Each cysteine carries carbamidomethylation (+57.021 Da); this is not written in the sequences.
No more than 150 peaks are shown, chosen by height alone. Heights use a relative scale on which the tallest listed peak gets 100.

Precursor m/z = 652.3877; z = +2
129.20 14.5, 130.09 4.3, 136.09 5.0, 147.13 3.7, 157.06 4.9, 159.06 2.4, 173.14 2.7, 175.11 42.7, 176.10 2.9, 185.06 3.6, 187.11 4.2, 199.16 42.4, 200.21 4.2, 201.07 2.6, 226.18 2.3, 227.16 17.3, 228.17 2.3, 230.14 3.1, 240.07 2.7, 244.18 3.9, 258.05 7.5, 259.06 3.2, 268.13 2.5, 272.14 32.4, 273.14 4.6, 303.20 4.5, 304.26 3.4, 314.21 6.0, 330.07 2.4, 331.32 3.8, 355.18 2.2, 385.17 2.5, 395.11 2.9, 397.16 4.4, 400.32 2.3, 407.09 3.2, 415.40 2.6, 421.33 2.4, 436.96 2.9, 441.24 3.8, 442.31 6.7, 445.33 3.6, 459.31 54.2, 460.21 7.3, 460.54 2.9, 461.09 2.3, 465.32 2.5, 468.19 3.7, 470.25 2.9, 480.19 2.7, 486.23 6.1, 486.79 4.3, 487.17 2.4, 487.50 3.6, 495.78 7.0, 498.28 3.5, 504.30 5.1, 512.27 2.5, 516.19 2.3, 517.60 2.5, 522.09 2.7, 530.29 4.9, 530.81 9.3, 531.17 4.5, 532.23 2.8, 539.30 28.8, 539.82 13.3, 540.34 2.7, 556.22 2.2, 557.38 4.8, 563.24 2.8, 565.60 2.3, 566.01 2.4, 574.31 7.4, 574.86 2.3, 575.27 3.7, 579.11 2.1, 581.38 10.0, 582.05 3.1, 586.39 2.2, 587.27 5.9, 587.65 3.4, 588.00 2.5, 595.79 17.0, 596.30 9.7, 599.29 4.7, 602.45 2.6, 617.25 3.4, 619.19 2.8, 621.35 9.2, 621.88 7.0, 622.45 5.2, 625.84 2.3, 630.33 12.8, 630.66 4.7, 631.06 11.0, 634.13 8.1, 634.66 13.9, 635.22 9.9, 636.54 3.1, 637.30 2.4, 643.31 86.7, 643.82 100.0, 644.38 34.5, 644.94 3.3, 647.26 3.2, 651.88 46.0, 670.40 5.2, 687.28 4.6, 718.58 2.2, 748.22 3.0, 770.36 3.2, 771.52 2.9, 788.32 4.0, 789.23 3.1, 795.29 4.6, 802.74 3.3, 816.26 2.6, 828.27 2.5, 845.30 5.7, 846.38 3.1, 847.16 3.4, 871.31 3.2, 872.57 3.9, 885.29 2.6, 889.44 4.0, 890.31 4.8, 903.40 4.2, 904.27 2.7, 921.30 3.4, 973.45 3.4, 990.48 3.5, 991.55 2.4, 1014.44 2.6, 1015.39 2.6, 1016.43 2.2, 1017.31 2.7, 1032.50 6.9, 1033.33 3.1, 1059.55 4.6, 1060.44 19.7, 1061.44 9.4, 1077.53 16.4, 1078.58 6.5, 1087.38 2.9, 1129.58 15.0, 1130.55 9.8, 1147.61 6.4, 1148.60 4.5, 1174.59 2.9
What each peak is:
175.11	y1 +R
459.31	y3 +KR
574.31	y4 +N[Deamidated]
1077.53	y9
539.30	y9^2
595.79	y10^2 +I
227.16	b2 +II
617.25	b6
1129.58	b10
442.31	y3-17
670.40	y5-17
1059.55	y9-18
498.28	b5-18
599.29	b6-18
199.16	a2
643.82	p-18^2
460.21	y3 M+1
1078.58	y9 M+1
1130.55	b10 M+1
Match: IISTTTLN[Deamidated]KRR - confident, 99%
PTMs: deamidation on N8 | Molecular formula: C55H102N18O18 | Mass error: -0.8 ppm | Intensity explained: 35% | Bond coverage: 6 of 10 | Species: Homo sapiens

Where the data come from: Species of origin: Homo sapiens. Sample conditions: material: cervical cytology cells (ThinPrep liquid-based sample); method: Orbitrap Fusion Lumos, DDA. Cleavage enzyme: trypsin. Fragment masses are of low resolution, good to about 0.5 m/z.